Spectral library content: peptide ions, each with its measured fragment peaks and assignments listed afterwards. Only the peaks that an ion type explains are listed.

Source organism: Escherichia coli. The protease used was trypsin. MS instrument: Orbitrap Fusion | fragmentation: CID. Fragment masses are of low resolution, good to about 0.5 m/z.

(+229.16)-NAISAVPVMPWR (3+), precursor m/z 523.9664
{393.44, 100} (b6^2 or y6^2)
{458.13, 3} (y3)
{500.22, 8} (a3)
{589.29, 2} (y4)
{686.33, 16} (b5)
{687.30, 8} (b5 M+1)
{785.36, 50} (y6 or b6)
Certainty: highly likely

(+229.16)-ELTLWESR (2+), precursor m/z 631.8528
{245.05, 4} (y2-NH3)
{262.14, 43} (y2)
{331.19, 3} (a1)
{359.21, 11} (b1)
{472.22, 7} (b2)
{555.33, 2} (b3-H2O)
{573.35, 10} (b3)
{574.27, 2} (b3 M+1)
{577.19, 5} (y4)
{578.17, 2} (y4 M+1)
{622.98, 37} (p-H2O^2)
{658.48, 2} (a4)
{668.42, 6} (b4-H2O)
{686.47, 27} (b4)
{690.28, 5} (y5)
{791.38, 10} (y6)
{872.49, 25} (b5)
{873.49, 2} (b5 M+1)
{904.53, 21} (y7)
{973.51, 7} (a6)
{1001.51, 100} (b6)
{1070.59, 2} (b7-H2O)
{1088.58, 8} (b7)
Certainty: almost certain

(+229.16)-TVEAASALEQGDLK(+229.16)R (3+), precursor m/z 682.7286
{323.42, 66} (y3^2)
{331.27, 11} (b1)
{430.17, 10} (b2)
{473.20, 76} (y6^2 or y11^3)
{515.25, 12} (y2-NH3)
{559.25, 36} (b3)
{560.27, 10} (b3 M+1)
{630.22, 38} (b4)
{631.25, 11} (b4 M+1)
{645.36, 26} (y3)
{646.43, 13} (y3 M+1)
{744.37, 41} (y12^2)
{770.42, 14} (b6-H2O)
{788.42, 17} (b6)
{808.82, 17} (y13^2)
{841.45, 24} (b7-H2O)
{858.68, 71} (y14^2)
{927.53, 53} (y6-H2O or b14-H2O^2)
{936.27, 100} (b14^2)
{972.49, 20} (b8)
{973.58, 12} (b8 M+1)
{1074.57, 10} (y7)
{1101.59, 48} (b9)
{1102.59, 22} (b9 M+1)
{1401.62, 30} (b12)
{1402.61, 24} (b12 M+1)
Certainty: almost certain